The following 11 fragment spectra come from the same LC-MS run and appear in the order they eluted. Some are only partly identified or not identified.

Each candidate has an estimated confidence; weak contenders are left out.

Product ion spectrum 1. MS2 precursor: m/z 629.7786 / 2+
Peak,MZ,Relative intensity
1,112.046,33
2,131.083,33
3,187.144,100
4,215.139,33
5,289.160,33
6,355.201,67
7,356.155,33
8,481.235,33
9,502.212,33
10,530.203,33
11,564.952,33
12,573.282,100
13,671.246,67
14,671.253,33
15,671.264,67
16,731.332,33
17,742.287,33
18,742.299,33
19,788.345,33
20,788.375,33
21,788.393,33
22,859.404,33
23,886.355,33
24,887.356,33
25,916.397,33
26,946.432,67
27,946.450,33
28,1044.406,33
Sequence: TLSAGSAGASS[Phospho]GGR
P(correct): 0.65
Next best: TLSAGSAGAS[Phospho]SGGR 0.35
Interpreted peaks for the leading candidate:
* 187.14 = a2
* 573.28 = y7-H3PO4
* 355.20 = b4-H2O
* 946.43 = y12-H3PO4
* 215.14 = b2
* 289.16 = y3
* 671.25 = y7
* 731.33 = y9-H3PO4
* 742.29 = y8
* 788.38 = y10-H3PO4
* 859.40 = y11-H3PO4
* 886.36 = y10
* 887.36 = y10+i
* 1044.41 = y12

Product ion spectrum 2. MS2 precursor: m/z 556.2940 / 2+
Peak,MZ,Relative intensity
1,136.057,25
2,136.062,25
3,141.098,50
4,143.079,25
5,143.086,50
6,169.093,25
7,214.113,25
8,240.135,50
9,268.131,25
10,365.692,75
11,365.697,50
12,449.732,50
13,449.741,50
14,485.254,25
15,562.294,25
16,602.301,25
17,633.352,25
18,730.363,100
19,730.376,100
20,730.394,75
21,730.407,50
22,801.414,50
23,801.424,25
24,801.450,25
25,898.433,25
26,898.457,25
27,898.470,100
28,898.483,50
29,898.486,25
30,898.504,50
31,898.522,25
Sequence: AAAPAPAAASADK
P(correct): 0.90
Interpreted peaks:
* 730.38 = y8
* 365.69 = y8^2
* 240.14 = int AAP
* 449.73 = y10^2
* 801.41 = y9
* 143.08 = b2
* 485.25 = y11^2
* 562.29 = y6
* 898.46 = y10

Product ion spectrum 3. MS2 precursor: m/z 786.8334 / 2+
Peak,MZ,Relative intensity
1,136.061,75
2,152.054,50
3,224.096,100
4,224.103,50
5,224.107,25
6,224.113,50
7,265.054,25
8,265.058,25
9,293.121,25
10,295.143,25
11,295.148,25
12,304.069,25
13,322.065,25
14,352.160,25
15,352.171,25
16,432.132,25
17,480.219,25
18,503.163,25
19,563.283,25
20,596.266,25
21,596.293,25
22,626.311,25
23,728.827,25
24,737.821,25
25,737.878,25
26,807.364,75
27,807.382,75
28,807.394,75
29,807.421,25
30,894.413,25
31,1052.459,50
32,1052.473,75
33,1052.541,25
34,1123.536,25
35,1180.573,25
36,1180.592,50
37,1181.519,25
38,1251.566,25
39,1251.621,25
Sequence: S[Phospho]PGAGAGTSPGGGGYSGR
P(correct): 0.90
Interpreted peaks:
* 807.38 = y9
* 1052.47 = y12
* 224.10 = b3-H3PO4
* 265.06 = b2
* 295.14 = b4-H3PO4
* 304.07 = b3-H2O
* 352.16 = b5-H3PO4
* 432.13 = b5-H2O
* 480.22 = b7-H3PO4
* 503.16 = b6-H2O
* 894.41 = y10
* 1251.57 = y15

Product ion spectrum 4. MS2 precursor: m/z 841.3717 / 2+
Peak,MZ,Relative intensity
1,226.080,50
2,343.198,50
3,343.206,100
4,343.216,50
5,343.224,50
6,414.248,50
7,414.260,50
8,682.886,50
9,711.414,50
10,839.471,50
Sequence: SNGGSGDGATS[Phospho]PSLAPAR
P(correct): 0.40
Next best: SNGGSGDGAT[Phospho]SPSLAPAR 0.10; SNGGS[Phospho]GDGATSPSLAPAR 0.05; S[Phospho]NGGSGDGATSPSLAPAR 0.05
Interpreted peaks for the leading candidate:
* 343.21 = y3
* 414.25 = y4
* 711.41 = y7

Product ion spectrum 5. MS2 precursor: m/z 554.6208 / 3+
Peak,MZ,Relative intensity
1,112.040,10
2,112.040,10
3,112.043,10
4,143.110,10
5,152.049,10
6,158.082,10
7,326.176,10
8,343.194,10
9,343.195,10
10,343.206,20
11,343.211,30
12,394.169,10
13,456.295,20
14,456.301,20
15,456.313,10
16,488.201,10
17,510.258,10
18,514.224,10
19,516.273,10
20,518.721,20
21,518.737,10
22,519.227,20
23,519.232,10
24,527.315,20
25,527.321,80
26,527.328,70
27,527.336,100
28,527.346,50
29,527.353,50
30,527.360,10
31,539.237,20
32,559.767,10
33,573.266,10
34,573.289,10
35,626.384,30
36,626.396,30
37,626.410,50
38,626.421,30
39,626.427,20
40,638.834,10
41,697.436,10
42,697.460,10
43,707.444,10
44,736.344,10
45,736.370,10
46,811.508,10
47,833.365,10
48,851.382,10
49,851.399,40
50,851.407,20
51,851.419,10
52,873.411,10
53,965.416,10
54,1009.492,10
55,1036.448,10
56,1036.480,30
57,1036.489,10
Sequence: GRGGSTGYDNAVALPAR
P(correct): 0.90
Interpreted peaks:
* 527.33 = y5
* 343.21 = y3
* 626.40 = y6
* 456.30 = y4
* 518.72 = b11^2
* 519.23 = b11^2+i
* 326.18 = y3-NH3
* 573.27 = b7
* 697.44 = y7
* 736.34 = b8
* 833.37 = b9-H2O
* 965.42 = b10
* 1036.45 = b11

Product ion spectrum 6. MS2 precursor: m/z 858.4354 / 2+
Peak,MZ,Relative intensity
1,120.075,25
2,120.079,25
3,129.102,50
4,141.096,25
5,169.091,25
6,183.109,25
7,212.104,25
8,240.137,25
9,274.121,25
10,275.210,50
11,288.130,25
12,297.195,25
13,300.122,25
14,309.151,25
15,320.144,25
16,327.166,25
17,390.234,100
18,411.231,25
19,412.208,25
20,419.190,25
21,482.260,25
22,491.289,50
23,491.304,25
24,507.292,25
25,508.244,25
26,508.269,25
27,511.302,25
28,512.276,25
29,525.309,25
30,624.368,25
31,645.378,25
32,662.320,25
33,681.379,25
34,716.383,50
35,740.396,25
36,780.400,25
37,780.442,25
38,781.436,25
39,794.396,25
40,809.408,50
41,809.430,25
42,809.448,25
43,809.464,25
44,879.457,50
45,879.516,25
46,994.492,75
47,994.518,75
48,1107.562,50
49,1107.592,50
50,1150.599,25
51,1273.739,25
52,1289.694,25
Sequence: VSAAS[Phospho]LLDVSTTTDKK
P(correct): 0.85
Next best: VS[Phospho]AASLLDVSTTTDKK 0.15
Interpreted peaks for the leading candidate:
* 390.23 = y3
* 994.52 = y9
* 129.10 = y1-H2O
* 275.21 = y2
* 491.29 = y4
* 716.38 = y14-H3PO4^2
* 1107.59 = y10
* 240.14 = b3-H2O
* 624.37 = b7-H3PO4
* 780.40 = y7
* 809.43 = prec-H3PO4^2
* 1289.69 = y12-H3PO4

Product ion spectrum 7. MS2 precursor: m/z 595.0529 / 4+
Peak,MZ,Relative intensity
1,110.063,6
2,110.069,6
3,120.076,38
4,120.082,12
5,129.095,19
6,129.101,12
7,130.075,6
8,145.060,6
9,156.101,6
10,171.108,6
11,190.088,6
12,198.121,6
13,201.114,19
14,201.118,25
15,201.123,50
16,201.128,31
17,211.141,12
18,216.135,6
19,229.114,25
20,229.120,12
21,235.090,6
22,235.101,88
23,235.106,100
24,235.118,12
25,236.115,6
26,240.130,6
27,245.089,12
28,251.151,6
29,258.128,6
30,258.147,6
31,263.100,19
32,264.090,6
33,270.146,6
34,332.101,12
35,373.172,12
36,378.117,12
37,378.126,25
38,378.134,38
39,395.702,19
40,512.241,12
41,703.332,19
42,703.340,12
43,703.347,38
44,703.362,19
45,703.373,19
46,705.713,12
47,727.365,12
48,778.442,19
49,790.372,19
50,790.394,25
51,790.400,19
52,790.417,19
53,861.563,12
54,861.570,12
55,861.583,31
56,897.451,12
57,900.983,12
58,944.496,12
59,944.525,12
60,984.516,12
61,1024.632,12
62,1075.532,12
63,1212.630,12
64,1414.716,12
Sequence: DFDLSGLSKPLEGDLSGTNFHK
P(correct): 0.90
Interpreted peaks:
* 235.11 = a2
* 703.35 = y6
* 378.13 = b3
* 790.39 = y7
* 263.10 = b2
* 395.70 = y7^2
* 120.08 = F immonium
* 129.10 = y1-H2O
* 235.12 = y6^3
* 245.09 = b2-H2O
* 373.17 = int DLSG
* 1075.53 = y10
* 1414.72 = y13
* 110.07 = H immonium
* 258.15 = int LSG

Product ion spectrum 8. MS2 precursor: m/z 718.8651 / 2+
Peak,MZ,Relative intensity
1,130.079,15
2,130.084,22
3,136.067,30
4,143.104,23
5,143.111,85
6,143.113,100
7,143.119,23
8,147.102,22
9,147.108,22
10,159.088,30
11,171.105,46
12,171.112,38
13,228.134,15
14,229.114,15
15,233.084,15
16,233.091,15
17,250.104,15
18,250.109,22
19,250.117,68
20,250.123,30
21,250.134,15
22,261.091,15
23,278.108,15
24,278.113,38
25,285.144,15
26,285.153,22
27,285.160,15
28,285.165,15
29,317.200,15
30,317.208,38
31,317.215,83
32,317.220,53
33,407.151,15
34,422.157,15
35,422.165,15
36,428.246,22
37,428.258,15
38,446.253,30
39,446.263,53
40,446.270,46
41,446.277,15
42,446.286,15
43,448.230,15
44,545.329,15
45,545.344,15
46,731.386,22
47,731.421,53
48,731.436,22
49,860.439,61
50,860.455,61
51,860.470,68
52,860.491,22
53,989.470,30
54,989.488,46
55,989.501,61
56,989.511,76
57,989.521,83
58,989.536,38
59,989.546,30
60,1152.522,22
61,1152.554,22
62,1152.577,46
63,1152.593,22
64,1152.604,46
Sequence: GLNYEEWVEGLK
P(correct): 0.99
Interpreted peaks:
* 860.46 = y7
* 317.22 = y3
* 446.26 = y4
* 731.42 = y6
* 989.49 = y8
* 171.11 = b2
* 143.12 = a2
* 285.15 = b3
* 428.25 = y4-H2O
* 1152.55 = y9
* 545.33 = y5

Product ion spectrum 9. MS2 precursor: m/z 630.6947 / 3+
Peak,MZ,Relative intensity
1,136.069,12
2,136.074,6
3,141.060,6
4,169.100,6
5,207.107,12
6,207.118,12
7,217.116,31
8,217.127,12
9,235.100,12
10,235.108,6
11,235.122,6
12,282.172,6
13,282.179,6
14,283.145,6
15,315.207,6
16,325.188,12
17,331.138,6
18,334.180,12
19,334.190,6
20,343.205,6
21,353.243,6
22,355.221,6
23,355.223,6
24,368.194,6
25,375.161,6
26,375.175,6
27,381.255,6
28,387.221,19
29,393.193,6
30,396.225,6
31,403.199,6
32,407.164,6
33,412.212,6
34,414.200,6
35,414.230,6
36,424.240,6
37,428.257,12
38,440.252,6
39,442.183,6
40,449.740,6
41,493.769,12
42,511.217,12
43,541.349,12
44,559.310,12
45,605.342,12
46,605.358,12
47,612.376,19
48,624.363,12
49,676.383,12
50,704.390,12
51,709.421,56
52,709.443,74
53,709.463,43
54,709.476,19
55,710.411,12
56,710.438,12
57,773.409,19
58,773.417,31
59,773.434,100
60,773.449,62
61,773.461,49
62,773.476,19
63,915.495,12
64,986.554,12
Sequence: YAVVSALAASALPALVM[Oxidation]AR
P(correct): 0.90
Interpreted peaks:
* 773.43 = y7
* 387.22 = y7^2
* 334.18 = b3
* 541.35 = y5-CH4SO
* 605.34 = y5
* 676.38 = y6
* 915.50 = b10-H2O
* 136.07 = Y immonium
* 235.11 = b2
* 355.22 = y7-CH4SO^2
* 393.19 = y3

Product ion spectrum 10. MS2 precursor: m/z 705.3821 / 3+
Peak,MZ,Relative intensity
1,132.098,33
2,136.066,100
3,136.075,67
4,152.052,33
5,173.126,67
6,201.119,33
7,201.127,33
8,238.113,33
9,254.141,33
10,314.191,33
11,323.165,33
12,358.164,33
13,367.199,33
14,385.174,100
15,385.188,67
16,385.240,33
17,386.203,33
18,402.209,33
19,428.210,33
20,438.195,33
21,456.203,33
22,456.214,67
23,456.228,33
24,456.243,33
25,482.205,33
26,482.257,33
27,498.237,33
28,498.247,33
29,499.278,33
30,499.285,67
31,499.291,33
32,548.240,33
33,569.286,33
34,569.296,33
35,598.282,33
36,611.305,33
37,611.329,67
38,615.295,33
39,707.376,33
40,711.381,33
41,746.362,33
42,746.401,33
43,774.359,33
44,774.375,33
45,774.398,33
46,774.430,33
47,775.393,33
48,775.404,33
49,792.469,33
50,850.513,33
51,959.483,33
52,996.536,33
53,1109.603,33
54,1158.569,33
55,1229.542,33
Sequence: SLIANPPVGM[Oxidation]IYPSAEALAAL
P(correct): 0.90
Interpreted peaks:
* 136.08 = Y immonium
* 173.13 = a2
* 499.29 = b5
* 201.13 = b2
* 385.24 = b4
* 482.26 = b5-NH3
* 792.47 = b8
* 996.54 = b10
* 1109.60 = b11

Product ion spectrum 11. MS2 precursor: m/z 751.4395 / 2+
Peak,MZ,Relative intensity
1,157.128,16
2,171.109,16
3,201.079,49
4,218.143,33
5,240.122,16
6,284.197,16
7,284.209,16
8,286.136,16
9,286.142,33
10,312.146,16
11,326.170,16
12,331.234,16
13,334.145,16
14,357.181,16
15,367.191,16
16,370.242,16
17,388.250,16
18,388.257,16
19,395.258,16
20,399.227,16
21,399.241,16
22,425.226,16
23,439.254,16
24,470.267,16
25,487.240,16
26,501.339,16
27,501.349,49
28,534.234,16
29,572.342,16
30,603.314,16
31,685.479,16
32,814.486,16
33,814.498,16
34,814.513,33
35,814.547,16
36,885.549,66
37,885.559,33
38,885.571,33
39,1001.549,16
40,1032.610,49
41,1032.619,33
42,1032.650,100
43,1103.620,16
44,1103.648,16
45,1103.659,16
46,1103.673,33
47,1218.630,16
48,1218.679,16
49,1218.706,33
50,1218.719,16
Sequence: LGLDAFAEALLGLAK
P(correct): 0.99
Interpreted peaks:
* 885.55 = y9
* 1032.61 = y10
* 286.14 = int GLD
* 284.20 = b3
* 331.23 = y3
* 357.18 = int GLDA
* 388.26 = y4
* 399.23 = b4
* 399.24 = y8-NH3^2
* 470.27 = b5
* 501.34 = y5
* 814.50 = y8
* 1001.55 = b10
* 1103.65 = y11
* 1218.68 = y12

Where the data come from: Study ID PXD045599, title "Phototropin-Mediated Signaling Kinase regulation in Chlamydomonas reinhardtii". Source species: Chlamydomonas reinhardtii. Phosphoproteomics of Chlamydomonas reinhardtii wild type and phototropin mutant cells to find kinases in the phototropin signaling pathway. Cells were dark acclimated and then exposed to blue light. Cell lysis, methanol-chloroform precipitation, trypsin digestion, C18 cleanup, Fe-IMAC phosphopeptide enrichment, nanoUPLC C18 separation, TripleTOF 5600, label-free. Proteins were subjected to digestion with trypsin. Acquisition instrument: TripleTOF 5600.